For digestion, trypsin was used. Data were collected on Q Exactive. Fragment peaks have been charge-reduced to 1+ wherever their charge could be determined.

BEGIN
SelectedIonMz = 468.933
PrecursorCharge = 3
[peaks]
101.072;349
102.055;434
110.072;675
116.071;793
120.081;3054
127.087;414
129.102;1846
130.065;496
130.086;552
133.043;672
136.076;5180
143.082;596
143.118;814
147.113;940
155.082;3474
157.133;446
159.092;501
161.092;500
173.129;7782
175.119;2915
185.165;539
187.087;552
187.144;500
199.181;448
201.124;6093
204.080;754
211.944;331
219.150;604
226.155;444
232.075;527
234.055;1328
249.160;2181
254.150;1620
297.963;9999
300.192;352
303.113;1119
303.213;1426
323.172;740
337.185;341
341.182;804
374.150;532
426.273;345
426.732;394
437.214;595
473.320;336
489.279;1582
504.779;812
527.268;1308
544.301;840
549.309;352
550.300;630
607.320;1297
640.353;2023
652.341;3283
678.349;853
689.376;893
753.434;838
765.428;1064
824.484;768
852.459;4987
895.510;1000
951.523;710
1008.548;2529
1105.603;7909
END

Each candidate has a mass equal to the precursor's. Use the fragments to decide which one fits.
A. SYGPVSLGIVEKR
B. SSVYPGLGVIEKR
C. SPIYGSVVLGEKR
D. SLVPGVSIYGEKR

D, SLVPGVSIYGEKR.

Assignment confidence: secure
Matched peaks:
| m/z | ion |
|---|---|
| 175.119 | y1 +R |
| 303.213 | y2 +K |
| 489.279 | y4 +GE |
| 652.341 | y5 +Y |
| 765.428 | y6 +I |
| 852.459 | y7 +S |
| 426.732 | y7^2+ |
| 951.523 | y8 +V |
| 1008.548 | y9 +G |
| 504.779 | y9^2+ |
| 1105.603 | y10 +P |
| 201.124 | b2 +SL |
| 300.192 | b3 +V |
| 544.301 | y10-H2O^2+ |
| 173.129 | a2 |
| 127.087 | int(PG-CO) |
| 155.082 | int(PG) |
| 254.150 | int(VPG) |
| 341.182 | int(PGVS) |
| 102.055 | immonium E |
| 136.076 | immonium Y |